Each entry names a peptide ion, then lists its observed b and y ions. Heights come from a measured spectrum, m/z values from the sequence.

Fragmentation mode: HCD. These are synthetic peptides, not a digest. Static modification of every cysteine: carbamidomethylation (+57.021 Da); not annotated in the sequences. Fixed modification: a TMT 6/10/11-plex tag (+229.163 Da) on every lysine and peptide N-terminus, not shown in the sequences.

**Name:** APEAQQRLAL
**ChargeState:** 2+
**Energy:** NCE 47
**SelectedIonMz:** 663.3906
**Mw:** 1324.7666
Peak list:
132.10(80) y_1;203.14(90) y_2;301.21(1000) b_1;398.26(60) b_2;472.32(80) y_4
505.78(90) b_7 2+;527.30(850) b_3;598.34(520) b_4;600.38(60) y_5;726.40(270) b_5
728.44(40) y_6;799.48(240) y_7;854.46(100) b_6;928.52(60) y_8;1025.57(230) y_9

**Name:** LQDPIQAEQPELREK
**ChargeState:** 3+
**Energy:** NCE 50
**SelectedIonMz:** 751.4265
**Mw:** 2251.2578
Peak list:
253.16(80) y_2 2+;343.25(420) b_1;376.28(230) y_1;387.76(40) y_4 2+;471.31(310) b_2
505.32(150) y_2;586.34(1000) b_3;661.42(20) y_3;683.39(180) b_4;774.50(80) y_4
796.48(110) b_5;924.54(50) b_6;955.51(10) y_14 2+;1000.60(60) y_6;1128.66(20) y_7
1257.70(20) y_8;1328.74(20) y_9;1456.80(10) y_10

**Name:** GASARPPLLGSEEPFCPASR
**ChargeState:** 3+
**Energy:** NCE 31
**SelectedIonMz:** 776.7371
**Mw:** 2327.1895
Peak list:
120.08(30) F immonium;175.12(200) y_1;262.15(90) y_2;287.19(20) b_1;336.70(280) b_5 2+
358.23(40) b_2;417.70(60) y_7 2+;430.24(110) y_4;445.26(20) b_3;490.30(60) b_8 2+
516.30(50) b_4;546.84(80) b_9 2+;575.35(30) b_10 2+;590.27(30) y_5;618.87(20) b_11 2+
672.40(60) b_5;683.39(300) b_12 2+;747.91(1000) b_13 2+;796.44(40) b_14 2+;828.91(230) y_15 2+
834.39(490) y_7;869.97(220) b_15 2+;949.99(370) b_16 2+;963.44(150) y_8;985.99(70) y_18 2+
1021.51(60) y_19 2+;1034.03(70) b_18 2+;1077.55(180) b_19 2+;1179.51(50) y_10;1236.53(230) y_11
1349.62(120) y_12;1494.81(40) b_13;1656.81(100) y_15

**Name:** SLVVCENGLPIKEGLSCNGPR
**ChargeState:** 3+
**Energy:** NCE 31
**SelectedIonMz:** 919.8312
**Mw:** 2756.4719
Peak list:
430.29(250) b_2;529.35(500) b_3;628.42(500) b_4;778.92(1000) y_12 2+;860.40(250) y_8
921.00(750) y_15 2+;1088.56(500) b_8;1115.07(250) y_18 2+;1201.64(500) b_9;1556.84(500) y_12

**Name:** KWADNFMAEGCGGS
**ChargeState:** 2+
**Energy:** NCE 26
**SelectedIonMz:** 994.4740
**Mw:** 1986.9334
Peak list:
220.09(10) y_3;380.12(180) y_4;437.14(150) y_5;566.19(130) y_6;587.43(180) b_1
637.22(180) y_7;676.37(470) b_7 2+;711.88(550) b_8 2+;768.27(70) y_8;773.51(70) b_2
776.41(1000) b_9 2+;804.92(310) b_10 2+;844.54(70) b_3;884.93(470) b_11 2+;913.44(340) b_12 2+
915.33(20) y_9;941.95(370) b_13 2+;959.57(320) b_4;1029.38(60) y_10;1073.61(80) b_5
1220.68(130) b_6;1351.72(180) b_7;1422.76(130) b_8;1551.80(90) b_9;1608.82(40) b_10

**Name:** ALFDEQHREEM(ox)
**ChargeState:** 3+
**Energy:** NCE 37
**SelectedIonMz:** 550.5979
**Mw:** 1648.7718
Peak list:
166.05(90) y_1;301.21(240) b_1;359.15(40) y_5 2+;414.29(580) b_2;535.78(20) b_7 2+
561.36(290) b_3;580.24(80) y_4;613.83(40) b_8 2+;676.39(1000) b_4;678.35(40) b_9 2+
717.30(160) y_5;742.87(70) b_10 2+;805.43(260) b_5;845.36(30) y_6;933.49(110) b_6
974.40(10) y_7;1070.55(10) b_7;1089.43(20) y_8

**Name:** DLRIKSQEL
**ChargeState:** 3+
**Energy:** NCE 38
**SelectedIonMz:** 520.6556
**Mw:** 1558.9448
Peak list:
132.10(60) y_1;261.14(10) y_2;307.69(50) b_3 2+;345.20(660) b_1;458.28(60) b_2
551.84(320) y_7 2+;586.38(60) b_6 2+;608.38(1000) y_8 2+;614.38(20) b_3;714.93(20) b_8 2+
727.47(20) b_4;833.49(40) y_5;946.58(40) y_6

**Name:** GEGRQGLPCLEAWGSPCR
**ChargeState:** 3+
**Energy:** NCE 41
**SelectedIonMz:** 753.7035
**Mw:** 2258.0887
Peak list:
175.12(750) y_1;287.19(159) b_1;315.18(307) b_4 2+;335.15(57) y_2;407.72(193) b_6 2+
416.23(182) b_2;432.20(364) y_3;464.26(170) b_7 2+;473.26(80) b_3;512.79(80) b_8 2+
519.23(136) y_4;576.26(636) y_5;592.81(466) b_9 2+;629.36(193) b_4;649.35(250) b_10 2+
713.87(1000) b_11 2+;749.39(455) b_12 2+;762.34(352) y_6;833.37(580) y_7;870.94(148) b_14 2+
914.45(68) b_15 2+;922.44(148) y_16 2+;927.52(136) b_7;962.41(284) y_8;1043.00(68) b_17 2+
1235.53(91) y_10;1332.58(295) y_11

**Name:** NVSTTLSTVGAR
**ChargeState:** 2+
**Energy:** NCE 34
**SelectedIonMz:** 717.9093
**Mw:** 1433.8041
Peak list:
175.12(800) y_1;344.21(1000) b_1;443.28(600) b_2;530.31(200) b_3;703.41(200) y_7
732.41(400) b_5;905.51(200) y_9;992.54(800) y_10;1091.61(600) y_11